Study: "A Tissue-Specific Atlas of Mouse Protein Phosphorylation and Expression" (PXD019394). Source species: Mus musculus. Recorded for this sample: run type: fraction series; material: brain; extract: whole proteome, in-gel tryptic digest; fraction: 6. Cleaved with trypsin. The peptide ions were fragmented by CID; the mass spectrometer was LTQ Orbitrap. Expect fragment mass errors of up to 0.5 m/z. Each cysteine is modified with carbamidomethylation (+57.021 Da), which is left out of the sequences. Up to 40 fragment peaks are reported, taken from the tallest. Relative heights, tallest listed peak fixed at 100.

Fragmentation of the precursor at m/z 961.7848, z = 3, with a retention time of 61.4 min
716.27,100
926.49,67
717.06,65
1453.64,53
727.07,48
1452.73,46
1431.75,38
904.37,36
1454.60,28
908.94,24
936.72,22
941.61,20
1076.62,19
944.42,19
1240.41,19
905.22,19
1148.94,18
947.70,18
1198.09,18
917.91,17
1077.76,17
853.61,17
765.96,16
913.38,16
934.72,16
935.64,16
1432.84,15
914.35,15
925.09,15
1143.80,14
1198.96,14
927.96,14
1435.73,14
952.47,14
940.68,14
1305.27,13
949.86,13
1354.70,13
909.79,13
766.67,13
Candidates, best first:
1. LLNQEEGEYYNVPVADADN[Deamidated]CSLLQK (confidence 70%)
2. LLNQEEGEYYNVPVADADNCSLLQ[Deamidated]K (confidence 10%)
Localization is not certain.
Observed mass: 2882.333 Da
Assigned peaks under the best match:
716.27,100 = y13²⁺
926.49,67 = ?
717.06,65 = ?
1453.64,53 = ?
727.07,48 = b12²⁺
1452.73,46 = b12
1431.75,38 = y13
904.37,36 = y16²⁺
1454.60,28 = ?
908.94,24 = b16-H2O²⁺
936.72,22 = ?
941.61,20 = ?
1076.62,19 = b9
944.42,19 = ?
1240.41,19 = ?
905.22,19 = ?
1148.94,18 = b20²⁺
947.70,18 = ?
1198.09,18 = ?
917.91,17 = b16²⁺
1077.76,17 = ?
853.61,17 = ?
765.96,16 = y14²⁺
913.38,16 = b8
934.72,16 = ?
935.64,16 = ?
1432.84,15 = y13 iso1
914.35,15 = ?
925.09,15 = ?
1143.80,14 = y20²⁺
1198.96,14 = ?
927.96,14 = ?
1435.73,14 = ?
952.47,14 = ?
940.68,14 = ?
1305.27,13 = b23²⁺
949.86,13 = ?
1354.70,13 = ?
909.79,13 = ?
766.67,13 = ?